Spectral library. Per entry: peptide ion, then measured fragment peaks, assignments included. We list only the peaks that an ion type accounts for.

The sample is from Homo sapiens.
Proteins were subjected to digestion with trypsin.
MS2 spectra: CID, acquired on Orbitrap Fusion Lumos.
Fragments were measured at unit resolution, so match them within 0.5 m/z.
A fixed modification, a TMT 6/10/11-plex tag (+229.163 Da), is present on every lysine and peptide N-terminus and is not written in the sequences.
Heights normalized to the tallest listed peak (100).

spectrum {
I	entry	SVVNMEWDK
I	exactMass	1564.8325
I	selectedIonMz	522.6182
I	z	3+
# peak_mz | Abundance | Annotation
339.22 | 66 | y3++
358.04 | 7 | y1-H2O+
359.10 | 10 | y1-NH3+
376.16 | 45 | y1+
380.50 | 32 | b5++
403.83 | 14 | y4++
445.16 | 83 | b6++
469.09 | 10 | y5++
473.24 | 15 | y2-H2O+
491.12 | 100 | y2+
515.21 | 20 | b3+
516.51 | 15 | precursor-H2O+++
538.40 | 65 | b7++
595.75 | 22 | b8++
629.23 | 27 | b4+
660.21 | 13 | y3-NH3+
677.30 | 75 | y3+
678.43 | 16 | y3+ 13C
760.27 | 23 | b5+
889.27 | 74 | b6+
890.44 | 24 | b6+ 13C
}
Match probability: 99%

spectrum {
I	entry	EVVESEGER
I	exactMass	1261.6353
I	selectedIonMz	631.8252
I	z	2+
# peak_mz | Abundance | Annotation
359.05 | 31 | b1+
360.99 | 67 | y3+
458.02 | 41 | b2+
557.13 | 65 | b3+
577.02 | 68 | y5+
622.81 | 100 | precursor-H2O++
686.22 | 81 | b4+
687.22 | 22 | b4+ 13C
805.17 | 28 | y7+
884.19 | 19 | b6-H2O+
902.28 | 79 | b6+
903.27 | 20 | b6+ 13C
904.21 | 39 | y8+
1088.33 | 49 | b8+
}
Match probability: 99%

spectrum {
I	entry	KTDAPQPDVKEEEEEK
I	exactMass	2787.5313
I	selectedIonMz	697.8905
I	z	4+
# peak_mz | Abundance | Annotation
376.15 | 4 | y1+
402.32 | 100 | b3++
486.44 | 7 | b5++
505.20 | 5 | y2+
550.50 | 38 | b6++
656.58 | 32 | b8++
676.16 | 18 | b12+++
688.57 | 6 | b2+
739.64 | 54 | y8++
805.16 | 13 | b15+++
845.78 | 74 | y10++
874.24 | 13 | b4+ or y5-H2O+
892.36 | 4 | y5+
958.35 | 34 | y12++
993.89 | 61 | y13++
}
Match probability: 99%

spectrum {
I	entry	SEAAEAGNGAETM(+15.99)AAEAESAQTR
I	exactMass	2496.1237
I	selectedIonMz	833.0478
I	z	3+
# peak_mz | Abundance | Annotation
403.99 | 34 | y3+
475.04 | 27 | y4+
562.09 | 72 | y5+
563.06 | 33 | y5+ 13C
588.16 | 21 | b4+
691.25 | 61 | y6+
692.09 | 24 | y6+ 13C
717.15 | 41 | b5+
762.15 | 49 | y7+
768.65 | 71 | b14++
788.23 | 33 | b6+
804.18 | 100 | b15++
868.54 | 82 | b16++
891.25 | 46 | y8+
895.01 | 27 | b17-H2O++
904.14 | 49 | b17++
959.19 | 24 | b8+ or b18-H2O++
962.15 | 24 | y9+
968.54 | 88 | b18++
1012.27 | 27 | b19++
1162.28 | 36 | b22++
}
Match probability: 99%